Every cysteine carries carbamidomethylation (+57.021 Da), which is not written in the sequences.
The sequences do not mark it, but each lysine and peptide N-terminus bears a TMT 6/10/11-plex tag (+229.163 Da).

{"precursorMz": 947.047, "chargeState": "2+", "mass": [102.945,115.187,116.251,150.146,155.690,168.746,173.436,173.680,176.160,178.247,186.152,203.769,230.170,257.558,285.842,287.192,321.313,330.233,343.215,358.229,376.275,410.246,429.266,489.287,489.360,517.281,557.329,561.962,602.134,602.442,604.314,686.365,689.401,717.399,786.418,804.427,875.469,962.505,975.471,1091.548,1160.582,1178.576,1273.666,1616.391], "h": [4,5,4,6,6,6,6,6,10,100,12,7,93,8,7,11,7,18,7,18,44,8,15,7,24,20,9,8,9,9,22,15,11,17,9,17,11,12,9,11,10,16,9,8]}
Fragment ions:
* 376.275 = y1 +K
* 489.360 = y2 +L
* 602.442 = y3 +I
* 287.192 = b1 +G
* 517.281 = b3 +TE
* 604.314 = b4 +S
* 717.399 = b5 +L
* 804.427 = b6 +S
* 875.469 = b7 +A
* 962.505 = b8 +S
* 1091.548 = b9 +E
* 1178.576 = b10 +S
* 786.418 = b6-H2O
* 489.287 = a3
* 689.401 = a5
* 230.170 = cleaved tag
Plausible peptides:
* GTESLSASESLILK (99%)
PTMs: only the fixed ones; Intensity explained: 50%; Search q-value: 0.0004; From protein: E3 ubiquitin-protein ligase MYCBP2 (MYCBP2, O75592); Location: 2760-2773; Observed mass: 1892.079 Da; Residues whose order the peaks leave open: T2-E3

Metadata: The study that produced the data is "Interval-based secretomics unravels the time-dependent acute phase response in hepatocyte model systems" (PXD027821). The sample under study is from Homo sapiens. Sample conditions: material: secretome (cell culture supernatant). The peptides come from proteins digested with trypsin. Recorded on Q Exactive.